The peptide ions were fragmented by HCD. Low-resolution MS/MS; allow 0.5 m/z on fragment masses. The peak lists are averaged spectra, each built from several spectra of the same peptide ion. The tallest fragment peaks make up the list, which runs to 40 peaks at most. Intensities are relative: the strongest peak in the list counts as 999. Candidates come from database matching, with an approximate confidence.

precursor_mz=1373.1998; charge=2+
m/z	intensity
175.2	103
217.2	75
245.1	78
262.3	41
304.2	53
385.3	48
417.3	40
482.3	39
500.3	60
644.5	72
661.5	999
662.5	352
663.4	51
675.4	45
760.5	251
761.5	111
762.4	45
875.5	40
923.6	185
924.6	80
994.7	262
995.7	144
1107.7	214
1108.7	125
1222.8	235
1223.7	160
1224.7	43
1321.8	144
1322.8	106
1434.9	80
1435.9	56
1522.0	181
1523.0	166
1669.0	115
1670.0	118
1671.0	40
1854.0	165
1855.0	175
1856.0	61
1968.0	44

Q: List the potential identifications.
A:
  FNEGPFSLGQFSLVDIAYVPFIER: almost certain, 99%

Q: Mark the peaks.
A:
mz,ion
175.2,y1
245.1,b2-NH3
262.3,b2
304.2,y2
417.3,y3
644.5,y5-NH3
661.5,y5
662.5,y5 M+1
675.4,b6-NH3
760.5,y6
875.5,b8-NH3
923.6,y7
924.6,y7 M+1
994.7,y8
995.7,y8 M+1
1107.7,y9
1108.7,y9 M+1
1222.8,y10
1223.7,y10 M+1
1224.7,b11
1321.8,y11
1322.8,y11 M+1
1434.9,y12
1435.9,y12 M+1
1522.0,y13
1523.0,y13 M+1
1669.0,y14
1670.0,y14 M+1
1854.0,y16
1855.0,y16 M+1
1968.0,b18-H2O

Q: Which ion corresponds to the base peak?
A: The m/z 661.5 peak is y5, meaning the last 5 residues (PFIER), charge 1+.